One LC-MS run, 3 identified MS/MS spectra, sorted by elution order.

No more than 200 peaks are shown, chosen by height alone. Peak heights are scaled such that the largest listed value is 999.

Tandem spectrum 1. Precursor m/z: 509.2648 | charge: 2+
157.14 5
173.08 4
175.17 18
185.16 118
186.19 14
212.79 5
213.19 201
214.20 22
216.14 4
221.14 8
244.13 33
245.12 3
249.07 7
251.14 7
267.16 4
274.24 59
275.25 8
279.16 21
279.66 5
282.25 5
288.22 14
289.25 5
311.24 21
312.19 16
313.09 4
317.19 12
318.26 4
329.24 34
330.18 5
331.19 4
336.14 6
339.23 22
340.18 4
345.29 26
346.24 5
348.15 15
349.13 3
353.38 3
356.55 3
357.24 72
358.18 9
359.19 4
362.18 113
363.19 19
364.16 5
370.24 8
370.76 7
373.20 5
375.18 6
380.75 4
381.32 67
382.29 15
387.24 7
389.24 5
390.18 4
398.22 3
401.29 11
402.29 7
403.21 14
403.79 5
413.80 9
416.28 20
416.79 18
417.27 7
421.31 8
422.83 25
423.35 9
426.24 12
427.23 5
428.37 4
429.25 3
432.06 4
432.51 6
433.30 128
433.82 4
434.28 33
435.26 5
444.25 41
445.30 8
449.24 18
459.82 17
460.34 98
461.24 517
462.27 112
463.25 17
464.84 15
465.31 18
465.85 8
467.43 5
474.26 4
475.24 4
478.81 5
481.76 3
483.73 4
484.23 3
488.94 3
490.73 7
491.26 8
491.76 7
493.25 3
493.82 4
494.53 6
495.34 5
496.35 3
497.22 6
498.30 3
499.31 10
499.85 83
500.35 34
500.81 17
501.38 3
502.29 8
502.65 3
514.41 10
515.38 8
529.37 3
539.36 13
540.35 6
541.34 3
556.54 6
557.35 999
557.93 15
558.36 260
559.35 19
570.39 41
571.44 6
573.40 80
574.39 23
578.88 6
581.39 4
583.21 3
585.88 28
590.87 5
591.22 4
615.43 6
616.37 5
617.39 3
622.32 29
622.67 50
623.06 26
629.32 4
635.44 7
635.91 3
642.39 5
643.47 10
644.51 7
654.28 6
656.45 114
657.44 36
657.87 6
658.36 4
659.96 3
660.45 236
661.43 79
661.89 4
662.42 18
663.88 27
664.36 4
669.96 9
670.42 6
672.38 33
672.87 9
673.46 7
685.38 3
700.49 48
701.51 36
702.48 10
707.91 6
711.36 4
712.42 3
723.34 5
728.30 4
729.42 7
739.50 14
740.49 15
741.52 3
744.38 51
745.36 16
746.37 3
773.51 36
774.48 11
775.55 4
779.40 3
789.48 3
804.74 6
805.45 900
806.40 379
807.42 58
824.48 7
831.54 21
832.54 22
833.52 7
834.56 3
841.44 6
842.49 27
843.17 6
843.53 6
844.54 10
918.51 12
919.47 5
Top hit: VLC[+45.9877]VPADVR 0.90
Precursor neutral mass: 1016.515 Da
Ion assignments:
* 274.24 = y2+ +VR
* 460.34 = y4+ +AD
* 557.35 = y5+ +P
* 279.16 = y5++
* 656.45 = y6+ +V
* 805.45 = y7+ +C[+45.9877]
* 213.19 = b2+ +VL
* 362.18 = b3+ +C[+45.9877]
* 461.24 = b4+ +V
* 558.36 = b5+ +P
* 744.38 = b7+ +AD
* 185.16 = a2+
* 433.30 = a4+
* 500.35 = precursor-H2O++
* 363.19 = b3+ iso1
* 462.27 = b4+ iso1
* 559.35 = b5+ iso1
* 657.44 = y6+ iso1
* 745.36 = b7+ iso1
* 806.40 = y7+ iso1

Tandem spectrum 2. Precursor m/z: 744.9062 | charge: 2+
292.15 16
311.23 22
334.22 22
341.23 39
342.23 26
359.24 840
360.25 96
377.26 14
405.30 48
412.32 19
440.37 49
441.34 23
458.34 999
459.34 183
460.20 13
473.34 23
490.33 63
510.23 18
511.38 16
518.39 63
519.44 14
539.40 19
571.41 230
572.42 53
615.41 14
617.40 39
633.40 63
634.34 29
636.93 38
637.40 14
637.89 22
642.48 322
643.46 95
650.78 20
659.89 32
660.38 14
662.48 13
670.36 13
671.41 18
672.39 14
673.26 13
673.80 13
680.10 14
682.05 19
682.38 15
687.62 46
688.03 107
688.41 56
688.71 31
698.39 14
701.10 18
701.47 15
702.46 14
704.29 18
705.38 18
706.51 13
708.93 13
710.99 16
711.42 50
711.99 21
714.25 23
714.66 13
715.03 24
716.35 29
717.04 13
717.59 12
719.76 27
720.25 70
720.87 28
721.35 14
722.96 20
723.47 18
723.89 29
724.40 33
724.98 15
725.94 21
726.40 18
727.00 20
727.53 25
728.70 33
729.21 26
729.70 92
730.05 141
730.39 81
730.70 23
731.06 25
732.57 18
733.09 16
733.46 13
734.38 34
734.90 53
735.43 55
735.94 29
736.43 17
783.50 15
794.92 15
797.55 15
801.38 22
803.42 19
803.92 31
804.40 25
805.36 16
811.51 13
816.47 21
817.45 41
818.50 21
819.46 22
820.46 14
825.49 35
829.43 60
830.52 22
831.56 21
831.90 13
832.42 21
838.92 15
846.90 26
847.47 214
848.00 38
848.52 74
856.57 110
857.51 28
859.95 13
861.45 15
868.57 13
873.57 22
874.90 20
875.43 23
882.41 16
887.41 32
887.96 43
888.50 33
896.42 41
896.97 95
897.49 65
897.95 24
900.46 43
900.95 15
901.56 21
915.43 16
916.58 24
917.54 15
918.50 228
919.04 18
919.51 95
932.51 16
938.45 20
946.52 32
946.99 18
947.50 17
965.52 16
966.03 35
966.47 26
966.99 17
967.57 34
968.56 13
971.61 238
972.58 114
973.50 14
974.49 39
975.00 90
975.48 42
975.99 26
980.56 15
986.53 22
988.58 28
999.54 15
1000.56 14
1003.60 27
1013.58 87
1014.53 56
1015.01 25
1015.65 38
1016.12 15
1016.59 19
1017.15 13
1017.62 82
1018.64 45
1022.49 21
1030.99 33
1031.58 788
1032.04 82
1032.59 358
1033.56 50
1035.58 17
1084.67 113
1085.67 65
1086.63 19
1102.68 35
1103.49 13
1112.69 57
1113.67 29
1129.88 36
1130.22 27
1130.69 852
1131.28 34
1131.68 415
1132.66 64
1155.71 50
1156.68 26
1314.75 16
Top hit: LGYALDDVAIVPSR 0.99
Precursor neutral mass: 1487.798 Da
Order not shown by the fragments: L1-Y3, D7-V8, P12-R14
Ion assignments:
* 359.24 = y3+ +PSR
* 458.34 = y4+ +V
* 571.41 = y5+ +I
* 642.48 = y6+ +A
* 856.57 = y8+ +DV
* 971.61 = y9+ +D
* 1084.67 = y10+ +L
* 1155.71 = y11+ +A
* 334.22 = b3+ +LGY
* 405.30 = b4+ +A
* 518.39 = b5+ +L
* 633.40 = b6+ +D
* 847.47 = b8+ +DV
* 918.50 = b9+ +A
* 1031.58 = b10+ +I
* 1130.69 = b11+ +V
* 341.23 = y3-H2O+
* 440.37 = y4-H2O+
* 730.39 = b7-H2O+
* 829.43 = b8-H2O+
* 900.46 = b9-H2O+
* 1013.58 = b10-H2O+
* 1112.69 = b11-H2O+
* 490.33 = a5+
* 360.25 = y3+ iso1
* 459.34 = y4+ iso1
* 519.44 = b5+ iso1
* 572.42 = y5+ iso1
* 634.34 = b6+ iso1
* 643.46 = y6+ iso1
* 830.52 = b8-H2O+ iso1
* 857.51 = y8+ iso1
* 972.58 = y9+ iso1
* 1014.53 = b10-H2O+ iso1
* 1085.67 = y10+ iso1
* 1113.67 = b11-H2O+ iso1
* 1156.68 = y11+ iso1

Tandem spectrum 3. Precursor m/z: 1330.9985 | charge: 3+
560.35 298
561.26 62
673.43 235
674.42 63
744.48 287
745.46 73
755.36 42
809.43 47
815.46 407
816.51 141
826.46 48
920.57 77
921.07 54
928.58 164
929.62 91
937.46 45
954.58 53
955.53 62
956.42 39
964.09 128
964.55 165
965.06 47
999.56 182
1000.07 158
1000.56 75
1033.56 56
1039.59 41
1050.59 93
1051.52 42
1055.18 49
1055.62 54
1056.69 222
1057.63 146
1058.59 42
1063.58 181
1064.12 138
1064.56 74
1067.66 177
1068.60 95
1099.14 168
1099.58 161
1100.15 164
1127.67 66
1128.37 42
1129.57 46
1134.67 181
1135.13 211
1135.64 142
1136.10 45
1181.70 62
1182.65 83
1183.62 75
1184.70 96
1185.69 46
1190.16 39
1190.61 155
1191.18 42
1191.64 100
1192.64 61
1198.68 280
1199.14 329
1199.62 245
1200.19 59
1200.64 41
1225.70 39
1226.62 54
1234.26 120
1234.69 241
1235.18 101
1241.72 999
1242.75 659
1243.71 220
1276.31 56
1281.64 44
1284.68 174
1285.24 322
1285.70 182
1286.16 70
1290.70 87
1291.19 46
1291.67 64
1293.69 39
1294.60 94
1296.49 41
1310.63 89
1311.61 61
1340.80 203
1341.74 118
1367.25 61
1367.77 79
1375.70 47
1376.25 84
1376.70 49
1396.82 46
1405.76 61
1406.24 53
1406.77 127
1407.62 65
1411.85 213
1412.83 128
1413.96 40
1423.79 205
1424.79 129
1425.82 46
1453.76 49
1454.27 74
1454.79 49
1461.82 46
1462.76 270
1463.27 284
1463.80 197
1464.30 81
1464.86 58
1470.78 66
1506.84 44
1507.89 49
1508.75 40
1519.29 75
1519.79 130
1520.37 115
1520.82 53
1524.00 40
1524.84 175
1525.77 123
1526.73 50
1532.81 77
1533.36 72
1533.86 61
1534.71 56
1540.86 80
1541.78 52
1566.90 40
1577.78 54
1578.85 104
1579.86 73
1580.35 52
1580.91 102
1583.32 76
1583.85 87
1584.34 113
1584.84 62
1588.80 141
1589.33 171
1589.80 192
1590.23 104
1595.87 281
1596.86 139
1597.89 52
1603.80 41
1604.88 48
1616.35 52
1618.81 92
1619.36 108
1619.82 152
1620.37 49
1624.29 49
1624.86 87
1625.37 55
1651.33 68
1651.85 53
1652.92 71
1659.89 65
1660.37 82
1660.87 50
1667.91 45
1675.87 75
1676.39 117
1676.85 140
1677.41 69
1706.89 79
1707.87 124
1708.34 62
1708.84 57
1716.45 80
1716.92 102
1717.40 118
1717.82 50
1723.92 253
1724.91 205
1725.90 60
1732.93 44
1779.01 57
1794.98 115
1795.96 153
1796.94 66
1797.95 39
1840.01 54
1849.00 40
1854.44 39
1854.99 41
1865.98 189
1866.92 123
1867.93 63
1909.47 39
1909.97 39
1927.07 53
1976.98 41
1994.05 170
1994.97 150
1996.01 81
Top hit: GQVDQLNAQIDQLTAQAAQASGNQEAVGQQIAAIQQER 0.99
Precursor neutral mass: 3989.974 Da
Order not shown by the fragments: G1-L6, G22-Q24, Q35-R38
Ion assignments:
* 560.35 = y4+
* 673.43 = y5+ +I
* 744.48 = y6+ +A
* 815.46 = y7+ +A
* 928.58 = y8+ +I
* 1056.69 = y9+ +Q
* 1184.70 = y10+ +Q
* 1241.72 = y11+ +G
* 1340.80 = y12+ +V
* 1411.85 = y13+ +A
* 1540.86 = y14+ +E
* 1840.01 = y17+ +GNQ
* 1927.07 = y18+ +S
* 964.09 = y18++
* 999.56 = y19++ +A
* 1063.58 = y20++ +Q
* 1099.14 = y21++ +A
* 1134.67 = y22++ +A
* 1198.68 = y23++ +Q
* 1234.26 = y24++ +A
* 1284.68 = y25++ +T
* 1462.76 = y28++ +DQL
* 1519.29 = y29++ +I
* 1583.32 = y30++ +Q
* 1618.81 = y31++ +A
* 1675.87 = y32++ +N
* 755.36 = b7+
* 826.46 = b8+ +A
* 954.58 = b9+ +Q
* 1067.66 = b10+ +I
* 1182.65 = b11+ +D
* 1310.63 = b12+ +Q
* 1423.79 = b13+ +L
* 1524.84 = b14+ +T
* 1595.87 = b15+ +A
* 1723.92 = b16+ +Q
* 1794.98 = b17+ +A
* 1865.98 = b18+ +A
* 1994.05 = b19+ +Q
* 1290.70 = b25++
* 1588.80 = b31++
* 1909.97 = y18-NH3+
* 809.43 = b8-NH3+
* 937.46 = b9-NH3+
* 1050.59 = b10-NH3+
* 1293.69 = b12-NH3+
* 1406.77 = b13-NH3+
* 1506.84 = b14-H2O+
* 1578.85 = b15-NH3+
* 1706.89 = b16-NH3+
* 1849.00 = b18-NH3+
* 561.26 = y4+ iso1
* 674.42 = y5+ iso1
* 745.46 = y6+ iso1
* 816.51 = y7+ iso1
* 929.62 = y8+ iso1
* 1051.52 = b10-NH3+ iso1
* 1057.63 = y9+ iso1
* 1068.60 = b10+ iso1
* 1183.62 = b11+ iso1
* 1185.69 = y10+ iso1
* 1242.75 = y11+ iso1
* 1311.61 = b12+ iso1
* 1341.74 = y12+ iso1
* 1407.62 = b13-NH3+ iso1
* 1412.83 = y13+ iso1
* 1424.79 = b13+ iso1
* 1525.77 = b14+ iso1
* 1541.78 = y14+ iso1
* 1596.86 = b15+ iso1
* 1724.91 = b16+ iso1
* 1866.92 = b18+ iso1
* 1994.97 = b19+ iso1

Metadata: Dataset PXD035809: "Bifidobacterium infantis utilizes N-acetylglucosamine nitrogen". The study's record names Bifidobacterium longum subsp. infantis and Bifidobacterium longum subsp. infantis ATCC 15697 = JCM 1222 = DSM 20088. Sample conditions: strain: ATCC 15697 (UMA 272); material: cells; medium: modified MRS with L-cysteine 0.03% only; time: mid-exponential phase. Proteins were digested with trypsin. Spectrometer: Orbitrap Fusion. Fragment m/z values are accurate only to about 0.5.